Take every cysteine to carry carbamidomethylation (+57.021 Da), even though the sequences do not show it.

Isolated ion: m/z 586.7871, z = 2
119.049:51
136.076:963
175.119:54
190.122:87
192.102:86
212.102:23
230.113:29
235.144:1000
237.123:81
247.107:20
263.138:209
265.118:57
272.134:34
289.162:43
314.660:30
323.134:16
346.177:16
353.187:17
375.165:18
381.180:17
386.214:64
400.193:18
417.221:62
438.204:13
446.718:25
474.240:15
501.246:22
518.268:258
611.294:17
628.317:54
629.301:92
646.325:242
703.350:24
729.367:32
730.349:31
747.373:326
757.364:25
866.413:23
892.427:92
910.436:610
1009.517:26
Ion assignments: 175.119: y_1 +R, 289.162: y_2 +N, 417.221: y_3 +Q, 518.268: y_4 +T, 646.325: y_5 +Q, 747.373: y_6 +T, 910.436: y_7 +Y, 263.138: b_2 +YV, 272.134: y_2-NH3, 400.193: y_3-NH3, 501.246: y_4-NH3, 628.317: y_5-H2O, 629.301: y_5-NH3, 314.660: y_5-H2O^2, 729.367: y_6-H2O, 730.349: y_6-NH3, 892.427: y_7-H2O, 446.718: y_7-H2O^2, 235.144: a_2, 212.102: TQ-H2O internal, 230.113: TQ internal, 237.123: YT-CO internal, 247.107: YT-H2O internal, 265.118: YT internal, 136.076: imm Y
Rank 1: YVYTQTQNR
Est. probability: 99%
Mods: none | Elemental formula: C51H77N15O17 | Share of listed intensity explained: 90% | Source protein: Carboxypeptidase A4 (CPA4, Q9UI42) | Residues: 228-236 | Taxon: Homo sapiens | Residues whose order the peaks leave open: Y1-V2

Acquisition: The sample derives from Homo sapiens. Ion dissociation was performed by HCD.